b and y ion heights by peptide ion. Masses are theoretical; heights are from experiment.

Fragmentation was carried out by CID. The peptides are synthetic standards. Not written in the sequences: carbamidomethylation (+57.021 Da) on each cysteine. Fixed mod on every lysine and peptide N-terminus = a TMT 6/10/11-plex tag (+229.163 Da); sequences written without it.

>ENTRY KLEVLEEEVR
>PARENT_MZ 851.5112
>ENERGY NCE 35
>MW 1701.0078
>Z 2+
# mz|Height|annotation
1428.835|1.000|b8
714.921|0.940|b8++
1170.750|0.660|b6
829.555|0.560|b3
764.455|0.530|b9++
532.273|0.500|y4
587.428|0.490|b1
1115.594|0.460|y9
274.187|0.430|y2
774.399|0.430|y6
1299.792|0.410|b7
873.468|0.370|y7
1527.903|0.340|b9
650.400|0.300|b7++
1041.707|0.270|b5
928.623|0.250|b4
585.879|0.240|b6++
700.512|0.210|b2
1002.510|0.190|y8
403.230|0.180|y3
521.357|0.120|b5++
661.315|0.120|y5

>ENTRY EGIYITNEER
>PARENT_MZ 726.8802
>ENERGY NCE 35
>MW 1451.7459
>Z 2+
# mz|Height|annotation
692.382|1.000|b4
1149.599|0.930|b8
805.466|0.780|b5
924.442|0.780|y7
1094.548|0.730|y9
304.162|0.700|y2
529.318|0.690|b3
1278.641|0.450|b9
416.234|0.420|b2
648.295|0.360|y5
906.513|0.340|b6
359.213|0.330|b1
761.379|0.280|y6
1020.556|0.280|b7
1037.526|0.150|y8
547.247|0.090|y4
433.204|0.050|y3
547.777|0.030|y9++
519.267|0.020|y8++
462.725|0.010|y7++

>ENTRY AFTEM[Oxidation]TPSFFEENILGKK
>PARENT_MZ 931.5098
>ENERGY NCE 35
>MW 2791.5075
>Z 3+
# mz|Height|annotation
903.639|1.000|y4
790.555|0.800|y3
565.887|0.600|y6++
984.564|0.400|y13++
1209.127|0.400|b17++
1246.661|0.400|y17++
376.276|0.200|y1
630.408|0.200|y7++
678.366|0.200|b4
825.401|0.200|b5
1058.082|0.200|y14++
1533.713|0.200|b11

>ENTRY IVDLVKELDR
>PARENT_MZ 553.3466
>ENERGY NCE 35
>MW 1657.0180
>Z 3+
# mz|Height|annotation
742.460|1.000|b9++
557.350|0.160|b3
628.405|0.140|b7++
175.119|0.090|y1
403.230|0.090|y3
658.393|0.090|y9++
343.254|0.080|b1
563.884|0.070|b6++
670.434|0.070|b4
442.323|0.060|b2
532.273|0.060|y4
684.947|0.050|b8++
494.803|0.040|y6++
769.502|0.030|b5
445.269|0.020|y5++
608.859|0.020|y8++

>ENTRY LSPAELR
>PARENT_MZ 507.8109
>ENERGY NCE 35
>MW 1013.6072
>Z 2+
# mz|Height|annotation
727.419|1.000|b5
288.203|0.550|y2
672.367|0.300|y6
840.503|0.250|b6
430.286|0.240|b2
598.376|0.180|b4
175.119|0.170|y1
343.254|0.170|b1
585.336|0.170|y5
488.283|0.010|y4

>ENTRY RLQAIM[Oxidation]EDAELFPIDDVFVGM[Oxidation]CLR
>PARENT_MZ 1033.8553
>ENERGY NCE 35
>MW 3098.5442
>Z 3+
# mz|Height|annotation
758.406|1.000|b11++
1437.687|0.990|y12
831.940|0.820|b12++
701.864|0.380|b10++
1224.638|0.310|b19++
1662.872|0.280|b12
601.824|0.250|b8++
719.347|0.250|y12++
898.427|0.240|y7
1052.035|0.230|b16++
1101.569|0.230|b17++
652.291|0.210|y5
1175.104|0.210|b18++
1584.755|0.170|y13
994.522|0.160|b15++
1112.523|0.150|y9
1227.550|0.150|y10
937.008|0.140|b14++
997.496|0.140|y8
1515.804|0.130|b11
751.359|0.120|y6
1006.976|0.120|y17++
670.820|0.110|y11++
792.881|0.070|y13++
880.466|0.070|b13++
637.342|0.060|b9++
1340.634|0.060|y11
1463.224|0.060|b23++
1402.720|0.050|b10
1897.919|0.050|y16
811.535|0.040|b5
1202.640|0.040|b8
1326.666|0.040|b21++
448.234|0.030|y3
544.310|0.030|b7++
595.269|0.030|y4
627.414|0.030|b3
1273.677|0.030|b9
1697.839|0.030|y14
326.649|0.020|y5++
376.183|0.020|y6++
958.571|0.020|b6
1087.613|0.020|b7
1253.148|0.020|b20++
1406.682|0.020|b22++
698.451|0.010|b4
913.944|0.010|y15++

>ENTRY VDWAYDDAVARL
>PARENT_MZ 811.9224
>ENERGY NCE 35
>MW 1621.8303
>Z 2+
# mz|Height|annotation
1094.499|1.000|b7
1179.579|0.940|y10
644.373|0.880|y6
444.266|0.850|b2
979.472|0.850|b6
529.346|0.840|y5
746.375|0.510|b11++
701.382|0.290|b4
1294.606|0.230|y11
993.500|0.190|y9
630.345|0.160|b3
329.239|0.130|b1
864.445|0.130|b5
1165.536|0.130|b8
1264.605|0.130|b9
922.463|0.110|y8
759.400|0.100|y7
1335.642|0.070|b10
647.807|0.040|y11++
458.309|0.030|y4
288.203|0.020|y2
461.735|0.010|y8++

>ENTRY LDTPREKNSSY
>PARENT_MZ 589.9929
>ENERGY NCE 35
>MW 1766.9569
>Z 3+
# mz|Height|annotation
656.382|1.000|b4
458.281|0.560|b2
559.329|0.060|b3
471.266|0.040|b6++
713.362|0.040|y10++
343.254|0.030|b1
605.325|0.030|y8++
406.745|0.020|b5++
556.799|0.020|y7++
827.446|0.020|y5
956.489|0.020|y6

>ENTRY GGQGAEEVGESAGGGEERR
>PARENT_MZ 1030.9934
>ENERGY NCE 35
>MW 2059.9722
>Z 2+
# mz|Height|annotation
943.938|1.000|b18++
1143.548|0.797|b10
858.415|0.771|b7
729.373|0.567|b6
1886.868|0.487|b18
1730.767|0.473|b17
918.439|0.446|y9
1601.724|0.392|b16
957.484|0.365|b8
1014.505|0.365|b9
1203.571|0.338|y12
859.390|0.311|y17++
1332.614|0.243|y13
600.330|0.162|b5
472.272|0.149|b3
460.263|0.122|y3
529.293|0.122|b4
1230.580|0.122|b11
1301.617|0.108|b12
1358.639|0.108|b13
331.220|0.095|y2
831.407|0.095|y8
887.901|0.095|y18++
1104.503|0.095|y11
1415.660|0.095|b14
1047.481|0.081|y10
760.370|0.068|y7
795.361|0.068|y16++
1472.682|0.068|b15
703.348|0.054|y6
344.213|0.041|b2
1461.656|0.041|y14
1532.694|0.041|y15
646.327|0.027|y5
666.811|0.027|y13++
766.850|0.027|y15++
1589.715|0.027|y16
552.755|0.014|y11++
589.305|0.014|y4

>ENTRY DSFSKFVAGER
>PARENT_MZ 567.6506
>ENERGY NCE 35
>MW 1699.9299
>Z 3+
# mz|Height|annotation
763.916|1.000|b10++
678.877|0.520|y10++
635.366|0.500|b7++
670.884|0.360|b8++
585.832|0.260|b6++
699.395|0.250|b9++
512.297|0.190|b5++
345.197|0.130|b1
432.220|0.080|y4
175.119|0.070|y1
518.311|0.040|y7++
678.357|0.040|y6
531.289|0.030|y5
361.183|0.020|y3
579.298|0.020|b3
666.330|0.020|b4

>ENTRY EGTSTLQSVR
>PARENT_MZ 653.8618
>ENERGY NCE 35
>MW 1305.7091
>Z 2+
# mz|Height|annotation
948.511|1.000|y9
818.446|0.607|b6
946.504|0.583|b7
705.362|0.500|b5
359.213|0.476|b1
1033.536|0.417|b8
517.282|0.333|b3
790.442|0.333|y7
1132.605|0.322|b9
489.278|0.226|y4
891.489|0.190|y8
604.314|0.179|b4
602.362|0.155|y5
416.234|0.143|b2
703.410|0.143|y6
361.219|0.095|y3
274.187|0.060|y2
474.759|0.024|y9++

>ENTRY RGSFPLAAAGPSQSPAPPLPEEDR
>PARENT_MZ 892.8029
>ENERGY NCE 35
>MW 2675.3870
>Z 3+
# mz|Height|annotation
778.923|1.000|b14++
1120.563|0.600|y10
952.473|0.590|y8
1016.562|0.550|b19++
645.284|0.500|y5
476.740|0.480|y8++
862.968|0.460|b16++
735.407|0.240|b13++
1207.595|0.230|y11
1100.641|0.200|b9
1157.663|0.200|b10
1251.645|0.200|b23++
550.824|0.170|b9++
515.306|0.150|b8++
579.335|0.150|b10++
479.787|0.140|b7++
855.421|0.140|y7
760.373|0.120|y14++
1724.928|0.120|b16
788.884|0.110|y15++
1029.604|0.100|b8
1129.610|0.100|b21++
1194.131|0.100|b22++
1556.838|0.090|b14
671.377|0.080|b12++
677.393|0.070|b4
958.567|0.070|b7
1023.511|0.070|y9
1519.739|0.070|y14
444.269|0.060|b6++
560.785|0.050|y10++
827.449|0.050|b15++
911.494|0.050|b17++
1576.760|0.050|y15
419.188|0.040|y3
758.368|0.040|y6
824.402|0.040|y16++
859.921|0.040|y17++
290.146|0.030|y2
387.727|0.030|b5++
604.301|0.030|y11++
711.847|0.030|y13++
960.020|0.030|b18++
1000.508|0.030|y20++
1469.806|0.030|b13
548.231|0.020|y4
627.861|0.020|b11++
1335.654|0.020|y12
1341.748|0.020|b12
1422.686|0.020|y13
512.259|0.010|y9++
530.325|0.010|b3
774.446|0.010|b5
1647.797|0.010|y16

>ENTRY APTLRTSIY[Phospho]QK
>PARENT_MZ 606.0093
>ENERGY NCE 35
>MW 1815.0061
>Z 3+
# mz|Height|annotation
478.790|1.000|b7++
758.410|0.840|y10++
384.750|0.700|b5++
860.448|0.650|y4
435.274|0.420|b6++
747.364|0.410|y3
301.207|0.350|b1
376.276|0.310|y1
720.876|0.250|b10++
947.480|0.230|y5
504.334|0.220|y2
535.332|0.150|b8++
612.392|0.150|b4
1048.528|0.150|y6
499.308|0.130|b3
709.884|0.130|y9++
656.847|0.100|b9++
430.728|0.060|y4++
659.360|0.050|y8++
188.642|0.030|y1++
768.493|0.030|b5
474.244|0.020|y5++
524.768|0.020|y6++
398.260|0.010|b2
869.541|0.010|b6
956.573|0.010|b7
1069.657|0.010|b8